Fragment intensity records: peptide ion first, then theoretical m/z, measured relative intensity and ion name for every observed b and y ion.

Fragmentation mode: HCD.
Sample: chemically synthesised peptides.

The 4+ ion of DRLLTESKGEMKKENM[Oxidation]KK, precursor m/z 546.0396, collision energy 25
147.113 : 23 "y1"
397.215 : 9 "y6²⁺"
413.546 : 8 "y10³⁺"
485.255 : 100 "y12³⁺"
498.303 : 6 "b4"
506.277 : 27 "b13³⁺"
526.783 : 22 "y8²⁺"
528.269 : 9 "y13³⁺"
549.291 : 6 "b14³⁺"
565.296 : 16 "b10²⁺"
619.815 : 46 "y10²⁺"
679.015 : 56 "b17³⁺"
683.863 : 9 "y11²⁺"
694.864 : 18 "b12²⁺"
727.379 : 9 "y12²⁺"
728.394 : 43 "b6"
815.426 : 8 "b7"

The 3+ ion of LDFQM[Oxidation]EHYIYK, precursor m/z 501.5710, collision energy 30
147.113 : 26 "y1"
229.118 : 40 "b2"
310.176 : 28 "y2"
423.260 : 9 "y3"
500.234 : 13 "y7²⁺"
564.263 : 12 "y8²⁺"
586.324 : 12 "y4"
637.797 : 100 "y9²⁺"
695.311 : 66 "y10²⁺"
723.382 : 8 "y5"
852.425 : 5 "y6"
999.460 : 9 "y7"
1080.446 : 5 "b8"

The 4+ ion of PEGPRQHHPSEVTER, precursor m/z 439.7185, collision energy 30
175.119 : 13 "y1"
227.103 : 7 "b2"
304.162 : 5 "y2"
313.823 : 6 "b8³⁺"
375.185 : 11 "b10³⁺"
401.701 : 14 "b7²⁺"
405.209 : 26 "y3"
409.206 : 100 "y7²⁺"
418.199 : 17 "b11³⁺"
470.231 : 60 "b8²⁺"
477.736 : 6 "y8²⁺"
504.278 : 21 "y4"
510.590 : 35 "y13³⁺"
553.605 : 54 "y14³⁺"
626.794 : 11 "b11²⁺"
633.320 : 35 "y5"
676.329 : 4 "b12²⁺"
720.352 : 43 "y6"
802.395 : 42 "b7"
817.405 : 25 "y7"

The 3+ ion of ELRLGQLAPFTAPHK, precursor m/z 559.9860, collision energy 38
147.113 : 27 "y1"
243.134 : 7 "b2"
284.172 : 22 "y2"
349.203 : 5 "b6²⁺"
381.224 : 83 "y3"
399.219 : 14 "y7²⁺"
452.262 : 9 "y4"
553.309 : 28 "y5"
569.341 : 9 "b5"
697.399 : 100 "b6"
700.378 : 21 "y6"
797.430 : 59 "y7"
810.483 : 34 "b7"
881.520 : 22 "b8"

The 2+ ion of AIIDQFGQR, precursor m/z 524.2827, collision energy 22
175.119 : 5 "y1"
185.128 : 79 "b2"
298.213 : 18 "b3"
303.178 : 4 "y2"
318.167 : 3 "y5²⁺"
360.199 : 22 "y3"
375.680 : 1 "y6²⁺"
413.239 : 8 "b4"
432.222 : 91 "y7²⁺"
488.764 : 8 "y8²⁺"
507.267 : 26 "y4"
541.298 : 5 "b5"
635.326 : 22 "y5"
688.366 : 5 "b6"
745.388 : 1 "b7"
750.353 : 74 "y6"
863.437 : 100 "y7"
873.446 : 2 "b8"
976.521 : 1 "y8"

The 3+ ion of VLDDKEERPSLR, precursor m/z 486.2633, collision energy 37
175.119 : 21 "y1"
213.160 : 6 "b2"
236.648 : 1 "y4²⁺"
288.203 : 2 "y2"
314.698 : 8 "y5²⁺"
328.187 : 1 "b3"
375.235 : 1 "y3"
379.219 : 25 "y6²⁺"
443.214 : 1 "b4"
443.741 : 9 "y7²⁺"
472.288 : 22 "y4"
507.788 : 71 "y8²⁺"
565.302 : 54 "y9²⁺"
622.815 : 100 "y10²⁺"
628.389 : 3 "y5"
679.357 : 53 "y11²⁺"
700.351 : 1 "b6"
757.432 : 2 "y6"

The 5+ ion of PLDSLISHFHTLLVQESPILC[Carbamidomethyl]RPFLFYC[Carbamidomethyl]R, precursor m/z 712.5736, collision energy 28
175.119 : 8 "y1"
211.144 : 18 "b2"
326.171 : 8 "b3"
413.203 : 2 "b4"
416.884 : 3 "b11³⁺"
454.579 : 5 "b12³⁺"
492.273 : 9 "b13³⁺"
498.213 : 3 "y3"
525.296 : 4 "b14³⁺"
526.287 : 3 "b5"
547.951 : 19 "y12³⁺"
567.982 : 6 "b15³⁺"
574.298 : 6 "b10²⁺"
576.962 : 2 "y13³⁺"
610.996 : 4 "b16³⁺"
624.822 : 18 "b11²⁺"
639.371 : 2 "b6"
640.007 : 1 "b17³⁺"
659.813 : 10 "y9²⁺"
672.358 : 15 "b18³⁺"
681.364 : 32 "b12²⁺"
716.355 : 30 "y10²⁺"
726.403 : 2 "b7"
737.906 : 36 "b13²⁺"
772.897 : 18 "y11²⁺"
787.440 : 17 "b14²⁺"
821.423 : 100 "y12²⁺"
850.443 : 2 "y20³⁺"
851.470 : 8 "b15²⁺"
864.939 : 26 "y13²⁺"
885.476 : 3 "b23³⁺"
899.466 : 2 "y21³⁺"
915.991 : 5 "b16²⁺"
929.461 : 23 "y14²⁺"
959.507 : 3 "b17²⁺"
993.490 : 11 "y15²⁺"
1002.487 : 5 "y7"
1010.531 : 2 "b9"
1064.575 : 2 "b19²⁺"
1147.589 : 3 "b10"

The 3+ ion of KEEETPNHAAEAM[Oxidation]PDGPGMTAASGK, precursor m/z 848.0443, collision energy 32
147.113 : 8 "y1"
204.134 : 14 "y2"
258.145 : 6 "b2"
291.166 : 25 "y3"
362.203 : 16 "y4"
387.187 : 9 "b3"
433.241 : 11 "y5"
483.220 : 25 "b8²⁺"
518.738 : 23 "b9²⁺"
534.288 : 18 "y6"
544.756 : 32 "y12²⁺"
554.257 : 24 "b10²⁺"
617.278 : 9 "b5"
618.273 : 8 "y13²⁺"
618.778 : 39 "b11²⁺"
654.297 : 55 "b12²⁺"
722.350 : 8 "y8"
727.814 : 37 "b13²⁺"
819.403 : 27 "y9"
828.373 : 22 "b7"
862.365 : 7 "b16²⁺"
876.424 : 64 "y10"
965.432 : 10 "b8"
991.451 : 16 "y11"
1036.469 : 9 "b9"
1088.504 : 100 "y12"
1207.515 : 9 "y24²⁺"
1236.549 : 14 "b11"
1307.586 : 15 "b12"
1454.622 : 7 "b13"
1506.656 : 8 "y16"

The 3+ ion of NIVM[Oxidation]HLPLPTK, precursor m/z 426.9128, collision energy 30
147.113 : 32 "y1"
173.110 : 1 "y3²⁺"
228.134 : 14 "b2"
248.160 : 15 "y2"
278.179 : 8 "y5²⁺"
327.203 : 16 "b3"
345.213 : 100 "y3"
403.250 : 18 "y7²⁺"
458.297 : 8 "y4"
467.763 : 3 "b8²⁺"
476.768 : 27 "y8²⁺"
526.302 : 30 "y9²⁺"
555.350 : 77 "y5"
582.844 : 3 "y10²⁺"
611.297 : 5 "b5"
668.434 : 20 "y6"
805.493 : 24 "y7"
934.518 : 1 "b8"
952.528 : 3 "y8"

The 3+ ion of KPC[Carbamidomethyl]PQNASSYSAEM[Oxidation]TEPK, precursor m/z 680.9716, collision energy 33
147.113 : 11 "y1"
226.155 : 29 "b2"
244.166 : 73 "y2"
306.152 : 6 "b5²⁺"
363.174 : 25 "b6²⁺"
373.208 : 8 "y3"
386.186 : 18 "b3"
398.692 : 26 "b7²⁺"
411.189 : 13 "y7²⁺"
442.208 : 7 "b8²⁺"
454.705 : 8 "y8²⁺"
474.256 : 13 "y4"
485.724 : 2 "b9²⁺"
536.237 : 7 "y9²⁺"
567.256 : 3 "b10²⁺"
610.772 : 4 "b11²⁺"
611.297 : 30 "b5"
621.291 : 23 "y5"
725.340 : 43 "b6"
750.334 : 46 "y6"
796.377 : 32 "b7"
821.371 : 61 "y7"
828.365 : 2 "y15²⁺"
883.409 : 29 "b8"
908.403 : 100 "y8"
970.441 : 38 "b9"
1071.466 : 25 "y9"
1133.504 : 11 "b10"
1158.498 : 24 "y10"
1245.530 : 13 "y11"

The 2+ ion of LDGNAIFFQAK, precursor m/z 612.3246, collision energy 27
147.113 : 6 "y1"
218.150 : 13 "y2"
229.118 : 37 "b2"
286.140 : 9 "b3"
320.676 : 1 "y5²⁺"
346.208 : 13 "y3"
377.218 : 1 "y6²⁺"
400.183 : 10 "b4"
412.737 : 1 "y7²⁺"
469.758 : 1 "y8²⁺"
471.220 : 20 "b5"
493.277 : 31 "y4"
498.269 : 1 "y9²⁺"
555.783 : 1 "y10²⁺"
584.304 : 5 "b6"
640.345 : 100 "y5"
731.372 : 1 "b7"
753.429 : 64 "y6"
824.466 : 32 "y7"
878.441 : 1 "b8"
938.509 : 8 "y8"
995.531 : 44 "y9"
1006.499 : 1 "b9"
1077.536 : 1 "b10"
1110.558 : 26 "y10"

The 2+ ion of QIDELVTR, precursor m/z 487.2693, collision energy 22
175.119 : 13 "y1"
242.150 : 24 "b2"
244.663 : 1 "y4²⁺"
276.167 : 86 "y2"
309.184 : 1 "y5²⁺"
357.177 : 2 "b3"
366.698 : 16 "y6²⁺"
375.235 : 93 "y3"
423.240 : 1 "y7²⁺"
486.219 : 2 "b4"
488.319 : 80 "y4"
617.362 : 28 "y5"
698.372 : 1 "b6"
732.389 : 100 "y6"
845.473 : 7 "y7"